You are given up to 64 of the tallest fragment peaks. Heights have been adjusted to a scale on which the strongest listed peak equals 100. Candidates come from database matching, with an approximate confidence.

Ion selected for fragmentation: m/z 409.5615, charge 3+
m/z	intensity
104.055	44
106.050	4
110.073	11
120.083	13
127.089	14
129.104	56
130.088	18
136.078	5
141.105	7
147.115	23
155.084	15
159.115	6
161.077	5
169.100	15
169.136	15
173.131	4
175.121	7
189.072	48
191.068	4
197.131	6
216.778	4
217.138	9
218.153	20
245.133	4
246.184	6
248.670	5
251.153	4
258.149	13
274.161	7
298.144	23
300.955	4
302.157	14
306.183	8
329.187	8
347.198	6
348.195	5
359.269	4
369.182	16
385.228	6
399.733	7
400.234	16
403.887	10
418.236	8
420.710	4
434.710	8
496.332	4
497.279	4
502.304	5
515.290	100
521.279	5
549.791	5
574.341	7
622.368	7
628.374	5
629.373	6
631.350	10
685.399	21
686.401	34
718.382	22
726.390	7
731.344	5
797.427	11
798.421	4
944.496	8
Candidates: {"KGPFADDHLVK": "confident"}
Mods: none | Error: +14.0 ppm | Backbone bonds with an ion: 10 of 10 | Measured neutral mass: 1225.663 Da | Residues whose order the peaks leave open: none
Marked peaks: 110.073: immonium H, 120.083: immonium F, 129.104: y1-H2O, 130.088: y1-NH3, 147.115: y1, 169.100: b2-NH3, 246.184: y2, 248.670: y4++, 302.157: int GPF, 306.183: y5++, 359.269: y3, 403.887: p-NH3+++, 434.710: b8++, 496.332: y4, 521.279: y9++, 549.791: y10++, 726.390: y6, 731.344: b7, 797.427: y7, 944.496: y8

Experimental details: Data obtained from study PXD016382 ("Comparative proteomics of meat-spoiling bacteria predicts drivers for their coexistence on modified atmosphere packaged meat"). Conditions of this sample: material: bacterial cells; medium: meat simulation medium; time: exponential growth phase. Digestion: trypsin. Mass spectrometer: Q Exactive HF-X. Fragmentation method: HCD.